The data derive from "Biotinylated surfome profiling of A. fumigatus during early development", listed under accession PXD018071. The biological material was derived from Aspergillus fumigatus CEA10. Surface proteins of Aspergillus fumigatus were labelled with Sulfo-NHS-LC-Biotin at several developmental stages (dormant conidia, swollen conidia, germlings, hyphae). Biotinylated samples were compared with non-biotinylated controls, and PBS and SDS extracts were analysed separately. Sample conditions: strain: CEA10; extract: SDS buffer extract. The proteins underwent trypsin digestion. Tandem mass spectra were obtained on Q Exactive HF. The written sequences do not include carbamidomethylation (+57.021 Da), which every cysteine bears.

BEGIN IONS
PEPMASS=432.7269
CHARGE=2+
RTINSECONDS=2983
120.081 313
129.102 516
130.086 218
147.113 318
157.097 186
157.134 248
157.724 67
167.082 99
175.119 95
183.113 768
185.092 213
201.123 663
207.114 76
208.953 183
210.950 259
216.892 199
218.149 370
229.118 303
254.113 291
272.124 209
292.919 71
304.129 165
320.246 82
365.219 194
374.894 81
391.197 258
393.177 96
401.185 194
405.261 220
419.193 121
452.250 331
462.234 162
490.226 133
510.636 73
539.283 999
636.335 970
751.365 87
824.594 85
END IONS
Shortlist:
- LDPSSFAK | firm, 99%
Chemical formula: C39H61N9O13; Theoretical neutral mass: 863.4389 Da; Precursor mass error: +0.4 ppm; Share of listed intensity explained: 67%; Backbone bonds with an ion: 7 of 7; Residues the ladder does not order: none
Ions assigned: 539.283: y5 | 636.335: y6 | 201.123: a2 | 129.102: y1-H2O | 218.149: y2 | 452.250: y4 | 147.113: y1 | 120.081: Imm-F | 229.118: b2 | 254.113: int. PSS-H2O | 130.086: y1-NH3 | 185.092: int. PS | 272.124: int. PSS | 365.219: y3 | 157.097: int. PS-CO | 490.226: int. PSSFA | 419.193: int. PSSF | 167.082: int. PS-H2O | 393.177: int. SSFA | 751.365: y7